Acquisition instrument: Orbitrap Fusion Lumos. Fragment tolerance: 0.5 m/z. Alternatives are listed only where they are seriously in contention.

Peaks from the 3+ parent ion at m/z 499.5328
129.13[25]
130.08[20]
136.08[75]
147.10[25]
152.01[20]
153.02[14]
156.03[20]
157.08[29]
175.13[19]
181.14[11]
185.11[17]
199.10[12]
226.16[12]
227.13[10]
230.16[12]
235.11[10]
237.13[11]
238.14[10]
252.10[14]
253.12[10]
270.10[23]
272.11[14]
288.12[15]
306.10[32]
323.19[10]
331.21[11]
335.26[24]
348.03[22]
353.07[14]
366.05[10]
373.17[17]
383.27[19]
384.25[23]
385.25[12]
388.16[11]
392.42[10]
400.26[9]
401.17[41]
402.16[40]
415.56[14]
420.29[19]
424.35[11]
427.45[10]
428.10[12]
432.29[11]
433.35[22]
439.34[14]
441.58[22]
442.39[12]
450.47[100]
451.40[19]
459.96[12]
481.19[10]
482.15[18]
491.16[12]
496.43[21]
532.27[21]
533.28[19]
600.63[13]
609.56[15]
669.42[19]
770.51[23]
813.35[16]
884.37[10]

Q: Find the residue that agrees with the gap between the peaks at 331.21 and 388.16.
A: Measured gap 56.95 versus residue mass 57.02: a match to glycine (G).

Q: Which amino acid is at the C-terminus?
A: Lysine, i.e. K.

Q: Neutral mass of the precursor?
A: (m/z − 1.00728) × 3 = 1495.577 Da.

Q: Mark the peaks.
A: 147.10 = y1 +K | 331.21 = y3 +PS | 388.16 = y4 +G | 532.27 = y6 +GS | 669.42 = y7 +H | 335.26 = y7^2 | 433.35 = y9^2 +PV | 129.13 = y1-18 | 181.14 = b2-98

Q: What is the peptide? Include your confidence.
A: T[Phospho]PEGS[Phospho]PVHGSGPSK (secure, 99%)

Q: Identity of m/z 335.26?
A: m/z 335.26 is y7^2: the last 7 residues (HGSGPSK), charge 2+.

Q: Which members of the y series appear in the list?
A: y1, y3, y4, y6, y7 and y9.

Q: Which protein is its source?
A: Adenomatous polyposis coli protein 2 (Apc2, Q9Z1K7), residues 104 to 117.